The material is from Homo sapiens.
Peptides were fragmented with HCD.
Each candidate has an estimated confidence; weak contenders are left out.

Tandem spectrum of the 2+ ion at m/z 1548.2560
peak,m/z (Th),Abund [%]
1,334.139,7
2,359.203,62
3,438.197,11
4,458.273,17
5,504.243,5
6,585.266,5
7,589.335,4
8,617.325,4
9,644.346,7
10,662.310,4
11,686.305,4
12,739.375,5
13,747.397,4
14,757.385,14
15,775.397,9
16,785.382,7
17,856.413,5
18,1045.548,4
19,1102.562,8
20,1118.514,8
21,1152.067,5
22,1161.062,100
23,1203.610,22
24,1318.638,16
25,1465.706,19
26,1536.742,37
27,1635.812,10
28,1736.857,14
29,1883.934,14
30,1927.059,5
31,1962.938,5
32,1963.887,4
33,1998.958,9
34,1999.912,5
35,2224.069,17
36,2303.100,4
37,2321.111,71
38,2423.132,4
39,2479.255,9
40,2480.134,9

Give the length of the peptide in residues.
29 residues.

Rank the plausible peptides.
FGEIGLGTPPQN[Deamidated]FTVAFDTGSSNLWVPSR
Confidence: 95%
Other candidates: none

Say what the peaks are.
{"y21 2+": 1161.062, "y21": 2321.111, "y3": 359.203, "y14": 1536.742, "y11": 1203.610, "y13": 1465.706, "y4": 458.273, "y20": 2224.069, "y12": 1318.638, "y17": 1883.934, "b8-H2O": 757.385, "y16": 1736.857, "int(PPQN[Deamidated])": 438.197, "y15": 1635.812, "y18": 1998.958, "b8": 775.397, "y10": 1102.562, "y5": 644.346, "b3": 334.139, "b5": 504.243, "int(PPQN[Deamidated]F)": 585.266, "b6": 617.325, "y9": 1045.548, "y21-H2O": 2303.100, "a6": 589.335}

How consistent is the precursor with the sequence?
Compared with the calculated m/z (1548.2591), the error amounts to -2.0 ppm.

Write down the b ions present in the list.
b3, b5, b6 and b8.

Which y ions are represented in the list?
y3, y4, y5, y9, y10, y11, y12, y13, y14, y15, y16, y17, y18, y20 and y21.